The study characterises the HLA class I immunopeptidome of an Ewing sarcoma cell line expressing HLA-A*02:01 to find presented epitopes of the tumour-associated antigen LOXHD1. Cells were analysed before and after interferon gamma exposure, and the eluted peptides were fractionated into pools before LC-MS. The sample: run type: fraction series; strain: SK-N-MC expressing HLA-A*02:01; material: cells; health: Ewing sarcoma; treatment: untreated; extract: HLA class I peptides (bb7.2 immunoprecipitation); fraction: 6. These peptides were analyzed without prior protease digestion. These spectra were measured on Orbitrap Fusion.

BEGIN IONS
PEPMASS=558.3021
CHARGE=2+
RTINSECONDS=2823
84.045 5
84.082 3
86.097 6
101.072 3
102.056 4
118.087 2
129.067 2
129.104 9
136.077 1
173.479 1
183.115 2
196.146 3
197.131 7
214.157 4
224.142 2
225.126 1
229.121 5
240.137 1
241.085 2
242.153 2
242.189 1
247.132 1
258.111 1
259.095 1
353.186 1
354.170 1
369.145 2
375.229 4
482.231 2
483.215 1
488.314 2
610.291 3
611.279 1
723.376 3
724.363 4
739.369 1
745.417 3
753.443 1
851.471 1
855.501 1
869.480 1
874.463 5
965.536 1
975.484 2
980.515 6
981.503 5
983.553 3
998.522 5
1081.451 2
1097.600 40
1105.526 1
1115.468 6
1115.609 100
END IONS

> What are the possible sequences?
#1 QLEEQLKEV (99%)

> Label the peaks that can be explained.
118.087 -> y1; 247.132 -> y2; 375.229 -> y3; 488.314 -> y4; 745.417 -> y6; 874.463 -> y7; 242.153 -> b2; 869.480 -> b7; 998.522 -> b8; 229.121 -> y2-H2O; 224.142 -> b2-H2O; 225.126 -> b2-NH3; 353.186 -> b3-H2O; 354.170 -> b3-NH3; 482.231 -> b4-H2O; 483.215 -> b4-NH3; 610.291 -> b5-H2O; 611.279 -> b5-NH3; 723.376 -> b6-H2O; 724.363 -> b6-NH3; 851.471 -> b7-H2O; 980.515 -> b8-H2O; 981.503 -> b8-NH3; 101.072 -> a1; 214.157 -> a2; 1115.609 -> precursor; 84.045 -> imm(E-H2O); 84.082 -> imm(K-NH3); 86.097 -> imm(L/I); 102.056 -> imm(E)

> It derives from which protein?
Epidermal growth factor receptor substrate 15 (EPS15, P42566), residues 407 to 415.